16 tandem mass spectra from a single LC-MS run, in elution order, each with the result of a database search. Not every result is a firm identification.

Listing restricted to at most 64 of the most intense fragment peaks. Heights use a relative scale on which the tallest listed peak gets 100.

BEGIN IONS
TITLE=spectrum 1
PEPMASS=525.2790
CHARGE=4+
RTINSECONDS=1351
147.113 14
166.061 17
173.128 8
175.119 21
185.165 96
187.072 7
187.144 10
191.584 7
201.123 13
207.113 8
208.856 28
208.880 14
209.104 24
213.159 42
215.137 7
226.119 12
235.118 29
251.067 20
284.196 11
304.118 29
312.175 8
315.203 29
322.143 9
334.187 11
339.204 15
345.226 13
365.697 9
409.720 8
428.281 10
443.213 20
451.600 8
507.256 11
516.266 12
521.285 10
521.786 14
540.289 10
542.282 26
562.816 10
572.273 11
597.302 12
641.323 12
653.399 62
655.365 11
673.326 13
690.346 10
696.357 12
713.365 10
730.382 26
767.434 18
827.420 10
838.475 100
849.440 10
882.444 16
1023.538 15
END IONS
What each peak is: 147.113 -> y1, 730.382 -> y6, 365.697 -> y6²⁺, 1023.538 -> y9, 209.104 -> b2, 443.213 -> b4, 542.282 -> b5, 655.365 -> b6, 409.720 -> b7²⁺, 713.365 -> y6-NH3, 849.440 -> y7-H2O
Suggested sequence: AHPHVLYASVGVHPHFTTK, strong, 90%

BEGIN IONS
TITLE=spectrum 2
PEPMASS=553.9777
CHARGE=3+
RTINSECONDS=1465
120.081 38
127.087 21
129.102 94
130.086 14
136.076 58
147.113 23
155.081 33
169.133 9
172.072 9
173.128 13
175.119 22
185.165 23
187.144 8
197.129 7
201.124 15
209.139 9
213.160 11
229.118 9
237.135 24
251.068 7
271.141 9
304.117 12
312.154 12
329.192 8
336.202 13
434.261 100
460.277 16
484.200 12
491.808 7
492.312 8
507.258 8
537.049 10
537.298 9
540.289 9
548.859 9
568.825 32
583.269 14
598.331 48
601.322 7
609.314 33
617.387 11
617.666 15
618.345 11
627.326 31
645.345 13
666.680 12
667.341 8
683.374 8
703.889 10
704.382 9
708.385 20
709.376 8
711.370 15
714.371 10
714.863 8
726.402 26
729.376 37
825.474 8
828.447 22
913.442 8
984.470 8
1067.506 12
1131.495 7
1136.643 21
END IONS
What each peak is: 175.119 -> y1, 329.192 -> y3, 598.331 -> y6, 1136.643 -> y11, 568.825 -> y11²⁺, 703.889 -> y14²⁺, 155.081 -> b2, 507.258 -> b6-NH3, 127.087 -> a2
Suggested sequence: GPVGNVPVDVKPTAPGR, strong, 90%

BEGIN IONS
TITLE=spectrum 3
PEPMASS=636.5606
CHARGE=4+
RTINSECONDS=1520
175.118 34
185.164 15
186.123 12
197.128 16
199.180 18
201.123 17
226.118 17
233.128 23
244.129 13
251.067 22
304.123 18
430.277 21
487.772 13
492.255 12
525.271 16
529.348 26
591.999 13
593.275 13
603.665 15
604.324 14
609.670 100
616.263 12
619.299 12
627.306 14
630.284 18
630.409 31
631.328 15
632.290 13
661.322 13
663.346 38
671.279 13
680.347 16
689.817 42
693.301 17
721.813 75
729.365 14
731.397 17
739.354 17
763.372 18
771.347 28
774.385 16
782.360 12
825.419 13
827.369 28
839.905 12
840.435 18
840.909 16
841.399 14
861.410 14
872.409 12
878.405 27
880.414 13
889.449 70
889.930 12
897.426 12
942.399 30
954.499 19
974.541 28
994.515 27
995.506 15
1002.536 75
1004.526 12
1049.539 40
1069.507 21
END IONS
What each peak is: 175.118 -> y1, 671.279 -> y5, 827.369 -> y7, 942.399 -> y8, 693.301 -> y12²⁺, 721.813 -> y13²⁺, 771.347 -> y14²⁺, 889.449 -> b9, 1002.536 -> b10, 492.255 -> y4-CH4SO, 763.372 -> y7-CH4SO, 689.817 -> y13-CH4SO²⁺, 974.541 -> a10
Suggested sequence: GTGVRPYTGLVGAEDKDGVDM(ox)AYR, strong, 90%

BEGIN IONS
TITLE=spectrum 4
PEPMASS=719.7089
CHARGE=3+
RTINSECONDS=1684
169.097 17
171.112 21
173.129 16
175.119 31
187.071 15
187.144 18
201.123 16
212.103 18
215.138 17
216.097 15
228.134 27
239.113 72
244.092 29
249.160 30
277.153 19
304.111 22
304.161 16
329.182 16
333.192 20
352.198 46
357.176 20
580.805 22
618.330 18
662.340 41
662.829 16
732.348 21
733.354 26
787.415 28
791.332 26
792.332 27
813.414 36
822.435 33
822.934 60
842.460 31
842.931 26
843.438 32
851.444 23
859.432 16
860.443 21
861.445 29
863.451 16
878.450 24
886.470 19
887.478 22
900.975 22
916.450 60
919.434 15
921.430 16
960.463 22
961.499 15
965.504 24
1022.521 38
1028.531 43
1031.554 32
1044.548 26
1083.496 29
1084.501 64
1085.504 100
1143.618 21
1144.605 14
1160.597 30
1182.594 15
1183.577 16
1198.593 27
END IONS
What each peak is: 333.192 -> y2, 859.432 -> y8, 916.450 -> y9, 1044.548 -> y10, 1143.618 -> y11, 787.415 -> y15²⁺, 851.444 -> y16²⁺, 900.975 -> y17²⁺, 965.504 -> y18²⁺, 1022.521 -> y20²⁺, 171.112 -> b2, 228.134 -> b3, 357.176 -> b4, 842.931 -> y16-NH3²⁺, 329.182 -> a4, 244.092 -> GGE internal, 843.438 -> y16-NH3²⁺ isotope
Suggested sequence: LGGEVQTTEVVKGPEGSGVWK, very strong, 99%

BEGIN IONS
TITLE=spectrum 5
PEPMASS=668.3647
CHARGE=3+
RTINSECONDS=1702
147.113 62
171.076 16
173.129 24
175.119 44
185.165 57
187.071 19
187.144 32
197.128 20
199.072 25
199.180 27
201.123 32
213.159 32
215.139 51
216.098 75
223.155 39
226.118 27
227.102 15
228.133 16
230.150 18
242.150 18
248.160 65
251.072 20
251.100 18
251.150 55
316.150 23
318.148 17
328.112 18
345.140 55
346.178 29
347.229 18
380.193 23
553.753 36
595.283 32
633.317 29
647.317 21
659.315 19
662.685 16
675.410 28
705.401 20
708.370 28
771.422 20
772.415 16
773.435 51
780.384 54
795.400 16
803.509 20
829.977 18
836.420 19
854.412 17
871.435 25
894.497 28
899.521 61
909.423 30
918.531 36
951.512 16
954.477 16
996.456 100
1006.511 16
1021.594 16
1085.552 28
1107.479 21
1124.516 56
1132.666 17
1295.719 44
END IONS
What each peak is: 147.113 -> y1, 248.160 -> y2, 347.229 -> y3, 675.410 -> y6, 918.531 -> y8, 1132.666 -> y10, 1295.719 -> y11, 773.435 -> y13²⁺, 829.977 -> y14²⁺, 894.497 -> y15²⁺, 951.512 -> y16²⁺, 216.098 -> b2, 345.140 -> b3, 595.283 -> b5, 708.370 -> b6, 871.435 -> b7, 1085.552 -> b9, 230.150 -> y2-H2O, 199.072 -> b2-NH3, 328.112 -> b3-NH3, 346.178 -> b6-NH3²⁺, 854.412 -> b7-NH3, 954.477 -> b8-H2O, 662.685 -> precursor-NH3³⁺, 173.129 -> VT-CO internal, 185.165 -> LV-CO internal, 187.144 -> TL-CO internal, 197.128 -> TL-H2O internal, 201.123 -> VT internal, 213.159 -> LV internal, 215.139 -> TL internal, 223.155 -> IH-CO internal, 251.150 -> IH internal, 380.193 -> EIH internal
Suggested sequence: TNEIHIYTLDKNTLVTK, very strong, 99%

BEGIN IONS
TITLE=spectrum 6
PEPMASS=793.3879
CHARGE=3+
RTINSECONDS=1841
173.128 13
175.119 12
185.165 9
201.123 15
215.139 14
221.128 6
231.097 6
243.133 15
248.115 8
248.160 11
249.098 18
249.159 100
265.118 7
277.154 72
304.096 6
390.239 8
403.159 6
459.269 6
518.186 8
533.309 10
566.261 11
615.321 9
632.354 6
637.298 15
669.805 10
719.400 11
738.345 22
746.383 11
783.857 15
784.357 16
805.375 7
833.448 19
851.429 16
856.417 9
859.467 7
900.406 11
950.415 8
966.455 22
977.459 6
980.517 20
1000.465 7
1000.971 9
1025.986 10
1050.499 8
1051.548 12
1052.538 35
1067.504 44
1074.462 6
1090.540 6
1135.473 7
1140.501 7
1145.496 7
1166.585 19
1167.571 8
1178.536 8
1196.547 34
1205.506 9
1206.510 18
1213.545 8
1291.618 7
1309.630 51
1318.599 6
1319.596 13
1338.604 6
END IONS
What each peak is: 175.119 -> y1, 746.383 -> y6, 859.467 -> y7, 977.459 -> y16²⁺, 1025.986 -> y17²⁺, 185.165 -> a2
Suggested sequence: IVDPERAESYETEINTLENR, strong, 90%
Probably co-isolated: YILETDLTAC(cam)GTTK [z=2] - 248.160 -> y2, 277.154 -> b2, 390.239 -> b3, 566.261 -> y5, 637.298 -> y6, 738.345 -> y7, 851.429 -> y8, 966.455 -> y9, 1067.504 -> y10, 1196.547 -> y11, 1309.630 -> y12

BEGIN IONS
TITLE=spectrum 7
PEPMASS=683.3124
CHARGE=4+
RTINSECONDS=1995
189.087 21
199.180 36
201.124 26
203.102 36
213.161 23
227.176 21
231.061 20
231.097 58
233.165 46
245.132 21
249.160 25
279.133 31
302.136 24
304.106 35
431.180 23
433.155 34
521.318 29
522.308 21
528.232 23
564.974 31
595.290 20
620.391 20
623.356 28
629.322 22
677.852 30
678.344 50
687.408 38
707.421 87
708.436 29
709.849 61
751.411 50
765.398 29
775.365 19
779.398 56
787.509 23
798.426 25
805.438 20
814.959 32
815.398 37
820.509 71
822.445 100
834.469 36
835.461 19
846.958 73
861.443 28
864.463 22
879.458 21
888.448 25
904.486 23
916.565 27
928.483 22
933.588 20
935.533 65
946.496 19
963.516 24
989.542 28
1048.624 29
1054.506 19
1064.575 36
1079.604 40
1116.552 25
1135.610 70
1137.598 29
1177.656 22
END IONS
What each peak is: 787.509 -> y7, 1079.604 -> y9, 779.398 -> y13²⁺, 233.165 -> a2
Suggested sequence: IFSEHDADNSGTMDMYELQSALKK, weak, 60%

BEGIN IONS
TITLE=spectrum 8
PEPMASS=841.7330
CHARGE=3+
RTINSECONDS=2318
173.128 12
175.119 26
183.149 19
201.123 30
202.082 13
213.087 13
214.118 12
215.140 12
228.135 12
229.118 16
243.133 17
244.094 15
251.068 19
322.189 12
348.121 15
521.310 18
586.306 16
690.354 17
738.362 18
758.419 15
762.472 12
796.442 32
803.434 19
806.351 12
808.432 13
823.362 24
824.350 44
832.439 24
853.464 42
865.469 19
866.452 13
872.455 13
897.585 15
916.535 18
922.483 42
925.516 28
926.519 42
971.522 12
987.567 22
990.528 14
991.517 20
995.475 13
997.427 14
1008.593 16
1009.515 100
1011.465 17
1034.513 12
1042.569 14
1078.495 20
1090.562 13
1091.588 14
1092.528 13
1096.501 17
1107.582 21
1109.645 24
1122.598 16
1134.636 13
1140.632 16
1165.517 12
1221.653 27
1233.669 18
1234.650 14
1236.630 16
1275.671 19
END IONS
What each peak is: 808.432 -> y8, 865.469 -> y9, 922.483 -> y10, 1009.515 -> y11, 1122.598 -> y12, 229.118 -> b2, 997.427 -> b9, 1096.501 -> b10, 1078.495 -> b10-H2O, 1165.517 -> b11-H2O, 201.123 -> a2, 202.082 -> SGG internal
Suggested sequence: EVGTGYFDQVSM(ox)AISGGTSSTTALK, strong, 90%

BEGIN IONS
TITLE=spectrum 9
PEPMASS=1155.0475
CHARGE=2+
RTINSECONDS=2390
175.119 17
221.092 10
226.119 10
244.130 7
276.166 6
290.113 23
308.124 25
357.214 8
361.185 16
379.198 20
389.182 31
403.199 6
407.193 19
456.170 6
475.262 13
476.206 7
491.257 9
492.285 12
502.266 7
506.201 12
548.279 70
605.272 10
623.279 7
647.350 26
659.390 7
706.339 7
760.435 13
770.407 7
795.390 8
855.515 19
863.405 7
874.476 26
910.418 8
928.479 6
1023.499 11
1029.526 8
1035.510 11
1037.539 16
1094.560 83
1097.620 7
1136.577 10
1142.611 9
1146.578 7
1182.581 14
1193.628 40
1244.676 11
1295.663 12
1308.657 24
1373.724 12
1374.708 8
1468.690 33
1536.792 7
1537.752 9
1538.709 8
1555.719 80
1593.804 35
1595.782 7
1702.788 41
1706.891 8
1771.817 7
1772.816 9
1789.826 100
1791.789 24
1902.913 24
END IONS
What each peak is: 175.119 -> y1, 276.166 -> y2, 491.257 -> y4, 548.279 -> y5, 647.350 -> y6, 760.435 -> y7, 874.476 -> y8, 1037.539 -> y9, 1094.560 -> y10, 1193.628 -> y11, 1308.657 -> y12, 1468.690 -> y13, 1555.719 -> y14, 1702.788 -> y15, 1789.826 -> y16, 1902.913 -> y17, 221.092 -> b2, 308.124 -> b3, 407.193 -> b4, 1771.817 -> y16-H2O, 290.113 -> b3-H2O, 389.182 -> b4-H2O, 502.266 -> b5-H2O, 379.198 -> a4, 226.119 -> GSV-H2O internal, 244.130 -> GSV internal, 357.214 -> GSVI internal, 1772.816 -> y16-H2O isotope
Suggested sequence: YGSVISFSC(cam)DVGYNLVGSQTR, very strong, 99%

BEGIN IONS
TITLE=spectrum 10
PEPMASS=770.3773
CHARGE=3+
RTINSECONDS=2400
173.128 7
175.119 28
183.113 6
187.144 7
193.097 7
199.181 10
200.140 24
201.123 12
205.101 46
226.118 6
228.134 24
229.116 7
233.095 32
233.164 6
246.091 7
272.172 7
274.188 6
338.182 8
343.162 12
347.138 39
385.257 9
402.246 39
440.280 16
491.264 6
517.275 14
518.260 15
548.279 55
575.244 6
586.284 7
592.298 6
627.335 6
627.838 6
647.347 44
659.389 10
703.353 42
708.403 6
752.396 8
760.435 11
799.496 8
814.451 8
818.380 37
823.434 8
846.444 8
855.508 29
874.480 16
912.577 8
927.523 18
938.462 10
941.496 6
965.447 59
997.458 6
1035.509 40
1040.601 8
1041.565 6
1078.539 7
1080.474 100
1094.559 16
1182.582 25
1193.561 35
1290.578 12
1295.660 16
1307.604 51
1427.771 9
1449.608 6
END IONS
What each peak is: 175.119 -> y1, 708.403 -> y5, 823.434 -> y6, 938.462 -> y7, 1035.509 -> y8, 518.260 -> y8²⁺, 1182.582 -> y9, 1295.660 -> y10, 997.458 -> b10-NH3
Suggested sequence: GTGNVEDDLIIFPDDIEYKR, strong, 90%
Probably co-isolated: TMNLDFDWDGAVR [z=2] - 233.095 -> b2, 274.188 -> y2, 347.138 -> b3, 402.246 -> y4, 517.275 -> y5, 703.353 -> y6, 818.380 -> y7, 965.447 -> y8, 1080.474 -> y9, 1193.561 -> y10, 1307.604 -> y11

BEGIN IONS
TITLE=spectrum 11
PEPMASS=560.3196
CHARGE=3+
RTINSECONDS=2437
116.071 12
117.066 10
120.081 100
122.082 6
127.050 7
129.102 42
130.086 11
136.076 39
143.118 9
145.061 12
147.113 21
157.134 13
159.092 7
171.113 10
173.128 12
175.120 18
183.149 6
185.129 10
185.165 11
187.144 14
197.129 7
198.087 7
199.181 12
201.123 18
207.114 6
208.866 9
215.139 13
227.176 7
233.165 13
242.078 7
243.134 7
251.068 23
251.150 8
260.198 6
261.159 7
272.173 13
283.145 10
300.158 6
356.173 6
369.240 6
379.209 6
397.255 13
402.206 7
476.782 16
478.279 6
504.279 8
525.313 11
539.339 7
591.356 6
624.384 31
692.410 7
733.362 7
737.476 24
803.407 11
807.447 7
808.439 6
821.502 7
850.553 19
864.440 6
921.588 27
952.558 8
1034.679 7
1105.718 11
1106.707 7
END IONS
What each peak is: 147.113 -> y1, 260.198 -> y2, 397.255 -> y3, 525.313 -> y4, 624.384 -> y5, 737.476 -> y6, 369.240 -> y6²⁺, 850.553 -> y7, 921.588 -> y8, 1034.679 -> y9, 1105.718 -> y10, 145.061 -> b2, 129.102 -> y1-H2O, 130.086 -> y1-NH3, 127.050 -> b2-H2O, 242.078 -> b3-H2O, 117.066 -> a2, 379.209 -> QHI internal, 478.279 -> IVQH internal
Suggested sequence: GSDNTVAIALIVQHIK, very strong, 99%

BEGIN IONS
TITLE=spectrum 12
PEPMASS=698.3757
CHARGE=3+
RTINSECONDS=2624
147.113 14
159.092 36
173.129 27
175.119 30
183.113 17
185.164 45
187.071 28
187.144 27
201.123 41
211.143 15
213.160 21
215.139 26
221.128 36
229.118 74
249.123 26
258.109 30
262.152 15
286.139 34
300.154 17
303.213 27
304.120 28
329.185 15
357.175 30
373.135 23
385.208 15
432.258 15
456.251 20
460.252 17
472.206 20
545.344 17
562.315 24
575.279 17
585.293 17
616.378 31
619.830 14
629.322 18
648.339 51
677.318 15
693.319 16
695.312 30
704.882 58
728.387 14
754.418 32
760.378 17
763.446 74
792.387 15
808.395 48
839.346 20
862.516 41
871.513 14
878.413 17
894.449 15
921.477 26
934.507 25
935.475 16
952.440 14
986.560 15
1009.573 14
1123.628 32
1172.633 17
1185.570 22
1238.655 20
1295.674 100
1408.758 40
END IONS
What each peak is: 175.119 -> y1, 303.213 -> y2, 432.258 -> y3, 545.344 -> y4, 616.378 -> y5, 763.446 -> y6, 862.516 -> y7, 1009.573 -> y8, 1123.628 -> y10, 562.315 -> y10²⁺, 1238.655 -> y11, 619.830 -> y11²⁺, 1295.674 -> y12, 648.339 -> y12²⁺, 1408.758 -> y13, 704.882 -> y13²⁺, 754.418 -> y14²⁺, 229.118 -> b2, 300.154 -> b3, 357.175 -> b4, 585.293 -> b6, 201.123 -> a2, 185.164 -> VI-CO internal, 187.071 -> DA internal, 213.160 -> VI internal, 258.109 -> AGE internal, 286.139 -> GEV internal, 373.135 -> DAGE internal, 385.208 -> GEVV internal
Suggested sequence: LDAGEVVIGDGGFVFALEKR picked at isotope +1, strong, 90%

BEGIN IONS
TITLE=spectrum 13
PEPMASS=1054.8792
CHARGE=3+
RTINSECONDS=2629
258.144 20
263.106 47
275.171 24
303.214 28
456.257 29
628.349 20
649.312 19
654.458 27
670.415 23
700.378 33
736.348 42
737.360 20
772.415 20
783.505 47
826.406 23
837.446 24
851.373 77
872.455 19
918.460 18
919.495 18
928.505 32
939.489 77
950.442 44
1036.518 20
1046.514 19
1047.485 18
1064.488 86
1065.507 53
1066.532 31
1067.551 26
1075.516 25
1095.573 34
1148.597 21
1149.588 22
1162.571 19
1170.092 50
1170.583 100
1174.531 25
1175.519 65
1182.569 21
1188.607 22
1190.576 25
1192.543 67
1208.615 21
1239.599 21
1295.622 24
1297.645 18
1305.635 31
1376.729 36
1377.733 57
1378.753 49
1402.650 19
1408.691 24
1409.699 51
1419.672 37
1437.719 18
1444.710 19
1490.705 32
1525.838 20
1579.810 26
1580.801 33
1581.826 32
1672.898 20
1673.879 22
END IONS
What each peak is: 275.171 -> y2, 649.312 -> y6, 736.348 -> y7, 851.373 -> y8, 950.442 -> y9, 1064.488 -> y10, 1192.543 -> y11, 1305.635 -> y12, 1419.672 -> y13, 1490.705 -> y14, 1190.576 -> y23²⁺, 654.458 -> b6, 783.505 -> b7, 258.144 -> y2-NH3, 1174.531 -> y11-H2O, 1175.519 -> y11-NH3, 1402.650 -> y13-NH3, 1295.622 -> y25-H2O²⁺, 1581.826 -> precursor²⁺
Suggested sequence: IKISLVEPGPVGTSFFANIQNVDSSTADQK, strong, 90%

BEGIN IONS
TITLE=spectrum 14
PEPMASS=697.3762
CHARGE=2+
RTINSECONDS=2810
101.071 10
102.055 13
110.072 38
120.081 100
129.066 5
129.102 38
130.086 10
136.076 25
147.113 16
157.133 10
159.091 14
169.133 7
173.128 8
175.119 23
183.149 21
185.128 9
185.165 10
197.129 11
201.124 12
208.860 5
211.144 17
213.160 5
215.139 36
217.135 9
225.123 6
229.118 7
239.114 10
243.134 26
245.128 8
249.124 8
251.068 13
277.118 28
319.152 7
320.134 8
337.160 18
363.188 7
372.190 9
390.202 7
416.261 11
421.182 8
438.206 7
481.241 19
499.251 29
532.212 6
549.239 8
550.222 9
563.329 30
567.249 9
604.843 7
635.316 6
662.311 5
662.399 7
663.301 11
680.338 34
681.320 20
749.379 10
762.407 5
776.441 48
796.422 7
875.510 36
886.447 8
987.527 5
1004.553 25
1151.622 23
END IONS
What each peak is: 175.119 -> y1, 416.261 -> y4, 563.329 -> y5, 662.399 -> y6, 776.441 -> y7, 875.510 -> y8, 1004.553 -> y9, 1151.622 -> y10, 243.134 -> b2, 390.202 -> b3, 987.527 -> y9-NH3, 225.123 -> b2-H2O, 372.190 -> b3-H2O, 102.055 -> a1, 215.139 -> a2, 101.071 -> GA-CO internal, 129.066 -> GA internal, 157.133 -> AL-CO internal, 185.128 -> AL internal, 201.124 -> EV-CO internal, 229.118 -> EV internal, 249.124 -> FE-CO internal, 277.118 -> FE internal, 120.081 -> imm(F)
Suggested sequence: ELFEVNVFGALR, very strong, 99%

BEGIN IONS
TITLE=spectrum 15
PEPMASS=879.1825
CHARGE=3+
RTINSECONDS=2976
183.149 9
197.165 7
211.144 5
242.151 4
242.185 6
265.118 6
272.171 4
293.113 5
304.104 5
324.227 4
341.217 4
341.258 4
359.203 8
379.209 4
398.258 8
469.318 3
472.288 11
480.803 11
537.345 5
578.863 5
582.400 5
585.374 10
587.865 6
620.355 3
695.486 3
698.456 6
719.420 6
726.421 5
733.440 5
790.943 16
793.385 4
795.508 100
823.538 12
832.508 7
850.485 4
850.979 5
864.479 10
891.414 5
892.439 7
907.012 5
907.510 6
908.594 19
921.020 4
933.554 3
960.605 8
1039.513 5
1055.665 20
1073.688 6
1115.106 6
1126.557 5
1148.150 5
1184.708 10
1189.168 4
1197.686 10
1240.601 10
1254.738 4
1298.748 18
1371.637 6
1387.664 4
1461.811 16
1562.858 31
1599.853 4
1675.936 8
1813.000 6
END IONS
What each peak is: 272.171 -> y2, 359.203 -> y3, 472.288 -> y4, 585.374 -> y5, 698.456 -> y6, 795.508 -> y7, 398.258 -> y7²⁺, 908.594 -> y8, 1055.665 -> y9, 1184.708 -> y10, 1298.748 -> y11, 1461.811 -> y12, 1562.858 -> y13, 1675.936 -> y14, 1813.000 -> y15, 907.012 -> y15²⁺, 1148.150 -> y20²⁺, 1197.686 -> y21²⁺, 242.185 -> b2, 341.258 -> b3, 469.318 -> b5, 582.400 -> b6, 695.486 -> b7, 823.538 -> b8, 960.605 -> b9, 480.803 -> b9²⁺, 1073.688 -> b10, 537.345 -> b10²⁺, 587.865 -> b11²⁺, 726.421 -> b13²⁺, 790.943 -> b14²⁺, 864.479 -> b15²⁺, 921.020 -> b16²⁺, 341.217 -> y6-NH3²⁺, 1189.168 -> y21-NH3²⁺, 324.227 -> b3-NH3, 578.863 -> b11-H2O²⁺, 183.149 -> LP-CO internal, 211.144 -> LP internal, 242.151 -> LQ internal, 265.118 -> TY internal, 379.209 -> LQH internal, 907.510 -> y15²⁺ isotope
Suggested sequence: KIVGAILQHITYNEFLPLILSPR, very strong, 99%

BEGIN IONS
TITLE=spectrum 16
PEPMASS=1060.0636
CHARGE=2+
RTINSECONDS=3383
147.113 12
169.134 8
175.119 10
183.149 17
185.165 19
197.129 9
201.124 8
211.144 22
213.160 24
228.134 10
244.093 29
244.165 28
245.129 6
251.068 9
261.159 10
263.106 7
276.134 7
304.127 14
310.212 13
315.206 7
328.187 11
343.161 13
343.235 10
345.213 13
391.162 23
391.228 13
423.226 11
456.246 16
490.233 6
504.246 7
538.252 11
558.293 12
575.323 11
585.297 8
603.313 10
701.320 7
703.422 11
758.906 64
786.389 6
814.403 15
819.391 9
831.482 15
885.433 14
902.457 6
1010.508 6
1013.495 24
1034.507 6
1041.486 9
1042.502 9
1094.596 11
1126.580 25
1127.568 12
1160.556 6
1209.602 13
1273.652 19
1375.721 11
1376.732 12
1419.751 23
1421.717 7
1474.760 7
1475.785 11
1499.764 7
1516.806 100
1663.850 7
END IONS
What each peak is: 147.113 -> y1, 244.165 -> y2, 703.422 -> y6, 1094.596 -> y9, 1209.602 -> y10, 1419.751 -> y12, 1516.806 -> y13, 758.906 -> y13²⁺, 213.160 -> b2, 328.187 -> b3, 456.246 -> b4, 603.313 -> b5, 1499.764 -> y13-NH3, 585.297 -> b5-H2O, 185.165 -> a2, 575.323 -> a5, 183.149 -> PI-CO internal, 211.144 -> PI internal, 244.093 -> DQ internal, 245.129 -> FP internal, 261.159 -> IF internal, 276.134 -> QF internal, 343.161 -> VDQ internal, 391.162 -> DQF internal, 423.226 -> PPID internal, 490.233 -> VDQF internal, 538.252 -> PPIDD internal
Suggested sequence: LVDQFPPIDDYIAQIFPK, very strong, 99%

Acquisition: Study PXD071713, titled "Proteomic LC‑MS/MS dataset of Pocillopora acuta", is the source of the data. Taxon: Pocillopora acuta. Recorded for this sample: material: whole larvae (pool of 10); time: stage 4 settler. The digest was prepared with trypsin. Fragmentation by HCD; spectra measured on Q Exactive HF.